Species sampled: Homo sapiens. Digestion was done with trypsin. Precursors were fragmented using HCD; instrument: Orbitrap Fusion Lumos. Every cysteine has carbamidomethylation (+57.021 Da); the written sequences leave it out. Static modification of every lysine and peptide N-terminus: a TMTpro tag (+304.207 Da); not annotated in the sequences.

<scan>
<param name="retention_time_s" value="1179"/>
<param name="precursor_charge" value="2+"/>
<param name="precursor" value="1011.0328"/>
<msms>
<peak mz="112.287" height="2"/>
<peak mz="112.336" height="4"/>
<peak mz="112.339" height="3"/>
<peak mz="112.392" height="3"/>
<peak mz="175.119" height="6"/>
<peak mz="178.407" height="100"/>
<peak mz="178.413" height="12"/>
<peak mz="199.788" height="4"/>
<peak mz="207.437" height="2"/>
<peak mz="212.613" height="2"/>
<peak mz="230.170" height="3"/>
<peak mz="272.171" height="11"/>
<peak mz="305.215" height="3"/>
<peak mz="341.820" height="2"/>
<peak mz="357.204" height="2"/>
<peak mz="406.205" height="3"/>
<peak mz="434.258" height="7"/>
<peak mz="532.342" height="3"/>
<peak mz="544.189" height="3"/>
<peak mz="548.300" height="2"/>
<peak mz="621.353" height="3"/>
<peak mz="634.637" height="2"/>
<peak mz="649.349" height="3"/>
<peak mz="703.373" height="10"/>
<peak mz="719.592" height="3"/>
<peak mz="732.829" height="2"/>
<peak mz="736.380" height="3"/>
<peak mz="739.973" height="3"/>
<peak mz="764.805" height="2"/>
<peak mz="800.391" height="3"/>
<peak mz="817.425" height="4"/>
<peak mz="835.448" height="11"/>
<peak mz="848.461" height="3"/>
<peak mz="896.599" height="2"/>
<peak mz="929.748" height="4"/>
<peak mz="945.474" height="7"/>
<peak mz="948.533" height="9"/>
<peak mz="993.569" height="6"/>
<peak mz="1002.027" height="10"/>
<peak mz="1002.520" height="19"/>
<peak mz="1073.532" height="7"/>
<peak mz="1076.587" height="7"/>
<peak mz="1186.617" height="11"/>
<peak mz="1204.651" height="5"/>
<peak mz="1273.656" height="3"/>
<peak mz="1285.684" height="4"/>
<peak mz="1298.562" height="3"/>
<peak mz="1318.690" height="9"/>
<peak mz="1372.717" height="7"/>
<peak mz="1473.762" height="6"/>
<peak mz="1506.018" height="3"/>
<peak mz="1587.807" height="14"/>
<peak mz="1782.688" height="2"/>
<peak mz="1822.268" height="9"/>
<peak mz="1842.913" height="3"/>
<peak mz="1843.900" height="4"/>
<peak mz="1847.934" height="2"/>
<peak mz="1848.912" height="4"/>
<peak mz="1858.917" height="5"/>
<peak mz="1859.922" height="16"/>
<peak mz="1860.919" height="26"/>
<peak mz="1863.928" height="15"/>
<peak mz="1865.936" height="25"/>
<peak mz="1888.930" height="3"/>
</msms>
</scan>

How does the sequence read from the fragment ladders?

A precursor at m/z 1011.0328 with charge 2+ means a neutral mass of 2020.051 Da.

For the y series, read from the C-terminus and start from water plus a proton (19.018):
y1 175.119: +156.101 = R
y(n) 406.205: +231.086 = a gap (could be A + C(+57.02), in either order)
y(n) 703.373: +297.168 = a gap, left open
y(n) 945.474: +242.101 = a gap (could be N + Q, in either order)
y(n) 1073.532: +128.058 = Q
y(n) 1186.617: +113.085 = L/I
y(n) 1285.684: +99.067 = V
y(n) 1372.717: +87.033 = S
y(n) 1473.762: +101.045 = T
y(n) 1587.807: +114.045 = N
Remaining mass between the last y ion and MH+: 433.25 = E with the terminal +304.21

Reading from the N-terminal end, the b series starts at a proton (1.007):
b1 434.258: +433.251 = E with the terminal +304.21
b2 548.300: +114.042 = N
b3 649.349: +101.049 = T
b4 736.380: +87.031 = S
b5 835.448: +99.068 = V
b6 948.533: +113.085 = L/I
b7 1076.587: +128.054 = Q
b8 1204.651: +128.064 = Q
b9 1318.690: +114.039 = N

The steps fix ENTSVLQQN(297.168 Da)(231.086 Da)R, where a mass stands for residues that they leave open. Read L as L or I.

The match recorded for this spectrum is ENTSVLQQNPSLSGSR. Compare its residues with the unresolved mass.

- PSL: calculated 297.169, observed 297.168
- SGS: calculated 231.086, observed 231.086
The whole peptide comes to 2020.051 Da, against 2020.051 measured.

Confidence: high
Peak identities:
175.119  y1
305.215  whole tag
406.205  y4
434.258  b1
548.300  b2
621.353  a3
649.349  b3
703.373  y7
736.380  b4
800.391  y8-NH3
835.448  b5
945.474  y9
948.533  b6
1002.027  parent-H2O^2
1002.520  parent-NH3^2
1073.532  y10
1076.587  b7
1186.617  y11
1204.651  b8
1285.684  y12
1318.690  b9
1372.717  y13
1473.762  y14
1587.807  y15